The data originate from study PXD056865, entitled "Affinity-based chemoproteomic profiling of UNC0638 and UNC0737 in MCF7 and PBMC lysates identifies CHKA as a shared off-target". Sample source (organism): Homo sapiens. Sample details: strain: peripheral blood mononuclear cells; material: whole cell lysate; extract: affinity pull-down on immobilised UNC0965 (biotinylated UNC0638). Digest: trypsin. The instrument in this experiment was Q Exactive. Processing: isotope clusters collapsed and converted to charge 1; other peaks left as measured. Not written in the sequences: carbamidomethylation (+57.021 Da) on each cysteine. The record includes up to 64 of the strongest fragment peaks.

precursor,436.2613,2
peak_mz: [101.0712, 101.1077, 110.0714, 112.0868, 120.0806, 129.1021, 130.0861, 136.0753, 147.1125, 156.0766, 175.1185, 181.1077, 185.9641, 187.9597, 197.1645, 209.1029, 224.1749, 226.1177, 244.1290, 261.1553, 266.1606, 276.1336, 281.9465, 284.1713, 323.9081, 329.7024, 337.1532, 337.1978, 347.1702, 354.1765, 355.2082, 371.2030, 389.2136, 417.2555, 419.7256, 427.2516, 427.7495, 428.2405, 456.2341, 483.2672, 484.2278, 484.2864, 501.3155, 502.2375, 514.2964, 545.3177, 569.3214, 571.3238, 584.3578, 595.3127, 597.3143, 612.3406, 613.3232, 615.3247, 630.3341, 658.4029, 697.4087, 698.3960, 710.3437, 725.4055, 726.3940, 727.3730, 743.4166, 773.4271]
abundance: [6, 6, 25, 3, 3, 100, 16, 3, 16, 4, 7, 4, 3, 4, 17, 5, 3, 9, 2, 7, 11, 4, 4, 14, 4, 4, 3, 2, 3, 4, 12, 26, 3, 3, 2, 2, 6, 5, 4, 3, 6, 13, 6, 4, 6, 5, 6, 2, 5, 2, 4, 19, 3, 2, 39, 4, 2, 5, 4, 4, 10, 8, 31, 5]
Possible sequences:
1) KIFQAHK (prob. 99%)
Error: +0.5 ppm; Matched intensity: 58%; Backbone bonds with an ion: 6 of 6; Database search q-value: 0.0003; Neutral mass: 870.508 Da
Peak assignments:
m/z 129.10: y1-H2O
m/z 630.33: y5
m/z 743.42: y6
m/z 110.07: imm H
m/z 130.09: y1-NH3
m/z 147.11: y1
m/z 284.17: y2
m/z 355.21: y3
m/z 266.16: y2-H2O
m/z 726.39: y6-NH3
m/z 101.11: a1
m/z 101.07: imm Q
m/z 427.75: precursor-NH3++
m/z 484.23: int FQAH
m/z 725.41: b6
m/z 483.27: y4
m/z 224.17: b2-H2O
m/z 120.08: imm F
m/z 347.17: int FQA
m/z 697.41: a6
m/z 427.25: precursor-H2O++
m/z 571.32: b5-NH3
m/z 337.20: y3-H2O